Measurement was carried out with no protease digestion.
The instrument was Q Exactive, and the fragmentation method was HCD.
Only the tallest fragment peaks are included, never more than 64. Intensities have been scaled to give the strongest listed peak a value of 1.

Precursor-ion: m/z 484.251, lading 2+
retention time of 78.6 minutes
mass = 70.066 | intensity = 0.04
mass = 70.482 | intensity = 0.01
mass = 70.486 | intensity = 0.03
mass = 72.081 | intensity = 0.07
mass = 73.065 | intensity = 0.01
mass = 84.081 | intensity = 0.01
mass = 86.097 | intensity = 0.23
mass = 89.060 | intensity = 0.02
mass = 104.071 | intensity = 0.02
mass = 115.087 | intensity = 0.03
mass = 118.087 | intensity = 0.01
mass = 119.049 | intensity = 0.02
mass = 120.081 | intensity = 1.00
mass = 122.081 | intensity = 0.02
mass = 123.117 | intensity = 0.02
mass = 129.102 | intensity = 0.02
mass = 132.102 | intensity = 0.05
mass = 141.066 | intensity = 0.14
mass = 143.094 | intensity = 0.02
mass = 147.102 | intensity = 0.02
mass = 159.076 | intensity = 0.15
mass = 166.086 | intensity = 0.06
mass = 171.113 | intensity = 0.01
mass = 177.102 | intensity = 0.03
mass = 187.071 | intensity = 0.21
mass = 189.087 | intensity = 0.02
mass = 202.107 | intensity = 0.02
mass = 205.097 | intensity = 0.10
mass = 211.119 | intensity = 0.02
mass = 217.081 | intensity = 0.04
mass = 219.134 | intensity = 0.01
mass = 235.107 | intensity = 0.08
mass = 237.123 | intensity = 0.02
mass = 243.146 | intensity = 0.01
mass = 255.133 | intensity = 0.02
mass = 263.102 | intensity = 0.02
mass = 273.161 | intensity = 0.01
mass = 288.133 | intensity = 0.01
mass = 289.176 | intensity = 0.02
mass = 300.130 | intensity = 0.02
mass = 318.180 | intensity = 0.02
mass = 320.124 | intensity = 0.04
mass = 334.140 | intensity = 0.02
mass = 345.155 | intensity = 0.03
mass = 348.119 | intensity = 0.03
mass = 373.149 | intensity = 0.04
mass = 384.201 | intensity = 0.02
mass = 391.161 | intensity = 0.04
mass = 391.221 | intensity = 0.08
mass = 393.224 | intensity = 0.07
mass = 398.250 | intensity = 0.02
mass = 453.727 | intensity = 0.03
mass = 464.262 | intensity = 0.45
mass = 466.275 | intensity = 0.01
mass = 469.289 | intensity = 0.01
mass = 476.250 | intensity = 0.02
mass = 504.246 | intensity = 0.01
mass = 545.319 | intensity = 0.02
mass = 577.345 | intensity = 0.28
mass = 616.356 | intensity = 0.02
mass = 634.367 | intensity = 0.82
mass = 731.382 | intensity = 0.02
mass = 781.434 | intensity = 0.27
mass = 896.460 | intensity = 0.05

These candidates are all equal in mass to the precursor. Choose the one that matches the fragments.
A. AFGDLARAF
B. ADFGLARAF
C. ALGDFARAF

Candidate B: ADFGLARAF.

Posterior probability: 0.99
Ions assigned: 86.097 (imm L/I) | 120.081 (imm F) | 159.076 (a2) | 166.086 (y1) | 171.113 (GL internal) | 177.102 (FG-CO internal) | 187.071 (b2) | 205.097 (FG internal) | 235.107 (DF-CO internal) | 237.123 (y2) | 263.102 (DF internal) | 289.176 (y5++) | 318.180 (FGL internal) | 320.124 (DFG internal) | 334.140 (b3) | 373.149 (b4-H2O) | 391.161 (b4) | 391.221 (y7++) | 393.224 (y3) | 398.250 (GLAR internal) | 464.262 (y4) | 476.250 (a5) | 504.246 (b5) | 577.345 (y5) | 634.367 (y6) | 731.382 (b7) | 781.434 (y7) | 896.460 (y8)